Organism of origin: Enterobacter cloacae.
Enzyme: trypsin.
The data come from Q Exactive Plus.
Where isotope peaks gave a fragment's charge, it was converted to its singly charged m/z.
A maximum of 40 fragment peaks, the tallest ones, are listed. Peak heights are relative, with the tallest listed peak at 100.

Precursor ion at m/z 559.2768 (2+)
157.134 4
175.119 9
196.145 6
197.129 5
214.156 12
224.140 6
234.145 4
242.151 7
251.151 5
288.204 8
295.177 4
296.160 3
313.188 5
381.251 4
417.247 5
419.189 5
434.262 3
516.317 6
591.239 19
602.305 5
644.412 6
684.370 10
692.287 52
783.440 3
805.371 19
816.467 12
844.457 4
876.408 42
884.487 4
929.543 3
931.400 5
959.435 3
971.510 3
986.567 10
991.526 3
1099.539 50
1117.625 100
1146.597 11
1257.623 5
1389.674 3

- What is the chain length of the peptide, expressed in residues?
  The peptide has 10 residues.

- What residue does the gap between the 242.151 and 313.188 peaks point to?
  The residue matching the gap of 71.037 is alanine (A), residue mass 71.037.

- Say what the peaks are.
  y1 175.12; a2 214.16; b2-H2O 224.14; b2 242.15; b3-H2O 295.18; b3-NH3 296.16; b3 313.19; y3 419.19; y5 591.24; y6 692.29; y7 805.37; y8 876.41

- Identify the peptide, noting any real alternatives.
  QLAITGDEDR (99%)

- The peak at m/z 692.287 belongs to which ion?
  That peak, m/z 692.287, is y6: the last 6 residues (TGDEDR), charge 1+.

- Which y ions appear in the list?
  y1, y3, y5, y6, y7 and y8.